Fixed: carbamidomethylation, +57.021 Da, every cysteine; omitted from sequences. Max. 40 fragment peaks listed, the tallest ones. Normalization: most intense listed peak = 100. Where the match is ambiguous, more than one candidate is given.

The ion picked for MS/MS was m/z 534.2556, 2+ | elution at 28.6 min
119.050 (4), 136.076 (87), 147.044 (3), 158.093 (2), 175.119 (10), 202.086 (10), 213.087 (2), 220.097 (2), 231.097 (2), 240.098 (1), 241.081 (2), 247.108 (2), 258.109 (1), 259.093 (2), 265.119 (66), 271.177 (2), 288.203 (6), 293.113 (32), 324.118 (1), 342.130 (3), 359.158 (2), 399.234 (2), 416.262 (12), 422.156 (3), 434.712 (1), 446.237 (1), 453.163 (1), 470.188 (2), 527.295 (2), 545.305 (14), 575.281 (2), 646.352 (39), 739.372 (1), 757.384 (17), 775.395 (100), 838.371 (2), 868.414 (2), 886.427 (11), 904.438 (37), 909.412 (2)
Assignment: YEETEQLR (0.99)
Formula: C45H70N12O18 | Matched intensity: 92% | Cleavages seen: 7 of 7 | Protein: EF-hand calcium-binding domain-containing protein 4A (CRACR2B, Q8N4Y2) | Location: 215-222 | Organism: Homo sapiens | Stretches of unproven order: none
Interpreted peaks:
119.050 4 none
136.076 87 imm(Y)
147.044 3 none
158.093 2 y1-NH3
175.119 10 y1
202.086 10 none
213.087 2 int. ET-H2O
220.097 2 none
231.097 2 int. ET
240.098 1 int. EQ-H2O
241.081 2 int. EE-H2O
247.108 2 none
258.109 1 int. EQ
259.093 2 int. EE
265.119 66 a2
271.177 2 y2-NH3
288.203 6 y2
293.113 32 b2
324.118 1 none
342.130 3 none
359.158 2 int. TEQ
399.234 2 y3-NH3
416.262 12 y3
422.156 3 b3
434.712 1 none
446.237 1 none
453.163 1 none
470.188 2 none
527.295 2 y4-H2O
545.305 14 y4
575.281 2 none
646.352 39 y5
739.372 1 none
757.384 17 y6-H2O
775.395 100 y6
838.371 2 none
868.414 2 none
886.427 11 y7-H2O
904.438 37 y7
909.412 2 none

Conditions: Origin (species): Homo sapiens. Fragmentation type: HCD.